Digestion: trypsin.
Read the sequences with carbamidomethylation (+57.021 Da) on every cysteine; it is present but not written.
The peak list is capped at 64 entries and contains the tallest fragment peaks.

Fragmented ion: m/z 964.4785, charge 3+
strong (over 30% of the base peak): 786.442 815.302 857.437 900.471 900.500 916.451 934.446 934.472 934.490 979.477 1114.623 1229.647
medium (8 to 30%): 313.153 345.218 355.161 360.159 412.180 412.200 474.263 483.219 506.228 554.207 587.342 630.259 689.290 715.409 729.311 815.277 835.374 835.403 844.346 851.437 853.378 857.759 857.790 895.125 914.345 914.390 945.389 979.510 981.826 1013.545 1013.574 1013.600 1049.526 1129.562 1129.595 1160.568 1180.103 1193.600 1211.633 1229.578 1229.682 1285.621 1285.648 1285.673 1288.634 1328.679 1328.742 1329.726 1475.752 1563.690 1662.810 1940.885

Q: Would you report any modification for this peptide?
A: Yes. Present: oxidation on M13.

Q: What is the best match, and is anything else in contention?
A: TFQESNKVPEQQM[Oxidation]VDTINAQLEGIR
Est. probability: 99%

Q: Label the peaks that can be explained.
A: 345.218: y3; 355.161: internal PEQ; 360.159: b3-NH3; 474.263: y4; 483.219: internal PEQQ; 506.228: b4; 587.342: y5; 630.259: internal PEQQM[Oxidation]; 689.290: b6-H2O; 715.409: y6; 786.442: y7; 835.403: b7; 857.437: y15-H2O++; 900.500: y8; 916.451: b8-H2O; 934.472: b8; 979.477: y17++; 1013.574: y9; 1114.623: y10; 1160.568: b10; 1193.600: y21++; 1211.633: y11-H2O; 1229.647: y11; 1288.634: b11; 1328.742: y12; 1475.752: y13; 1563.690: b13; 1662.810: b14

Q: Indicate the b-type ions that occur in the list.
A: b4, b7, b8, b10, b11, b13 and b14.

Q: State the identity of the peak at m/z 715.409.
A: m/z 715.409 is due to y6, that is, the last 6 residues (QLEGIR), charge 1+.